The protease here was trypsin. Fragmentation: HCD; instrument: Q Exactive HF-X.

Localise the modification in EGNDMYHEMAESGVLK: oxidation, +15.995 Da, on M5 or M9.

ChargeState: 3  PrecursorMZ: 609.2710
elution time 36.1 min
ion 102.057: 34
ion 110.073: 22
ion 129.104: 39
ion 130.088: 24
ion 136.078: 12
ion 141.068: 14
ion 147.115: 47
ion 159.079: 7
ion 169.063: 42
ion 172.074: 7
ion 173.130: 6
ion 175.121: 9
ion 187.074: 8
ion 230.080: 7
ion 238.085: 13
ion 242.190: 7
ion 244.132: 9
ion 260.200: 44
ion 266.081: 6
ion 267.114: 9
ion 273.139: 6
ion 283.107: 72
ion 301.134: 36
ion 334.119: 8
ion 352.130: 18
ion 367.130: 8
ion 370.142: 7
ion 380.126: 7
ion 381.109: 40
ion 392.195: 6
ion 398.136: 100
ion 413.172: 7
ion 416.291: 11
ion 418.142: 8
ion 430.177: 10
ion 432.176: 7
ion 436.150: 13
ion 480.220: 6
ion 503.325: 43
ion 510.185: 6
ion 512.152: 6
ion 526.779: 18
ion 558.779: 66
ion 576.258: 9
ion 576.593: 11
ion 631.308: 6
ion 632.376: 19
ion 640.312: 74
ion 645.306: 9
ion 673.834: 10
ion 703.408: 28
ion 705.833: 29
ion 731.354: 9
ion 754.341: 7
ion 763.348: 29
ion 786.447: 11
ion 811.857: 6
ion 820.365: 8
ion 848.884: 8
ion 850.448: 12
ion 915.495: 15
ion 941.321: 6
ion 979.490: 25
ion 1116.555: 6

The peptide is EGNDMYHEM(ox)AESGVLK, with the modification on M9. The observation of y10++ at 558.779, y11++ at 640.312 and y9 at 979.490 is consistent with M9 and inconsistent with M5.

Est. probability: 99%
Peak assignments:
y1: 147.115
y2: 260.200
y4: 416.291
y5: 503.325
y6: 632.376
y7: 703.408
y8: 850.448
y9: 979.490
y10: 1116.555
y10++: 558.779
y11++: 640.312
y12++: 705.833
y13++: 763.348
y14++: 820.365
y15++: 848.884
b2: 187.074
y1-H2O: 129.104
y1-NH3: 130.088
y2-H2O: 242.190
y8-CH4SO: 786.447
y9-CH4SO: 915.495
y10-CH4SO++: 526.779
y11-H2O++: 631.308
y12-CH4SO++: 673.834
y13-H2O++: 754.341
y14-NH3++: 811.857
b2-H2O: 169.063
b3-H2O: 283.107
b4-H2O: 398.136
a1: 102.057
a2: 159.079
internal GN: 172.074
internal ND: 230.080
internal SGV: 244.132
internal HE: 267.114
internal YH-CO: 273.139
internal YH: 301.134
internal GNDM: 418.142
internal YHE: 430.177
internal MYH: 432.176
imm. H: 110.073
imm. Y: 136.078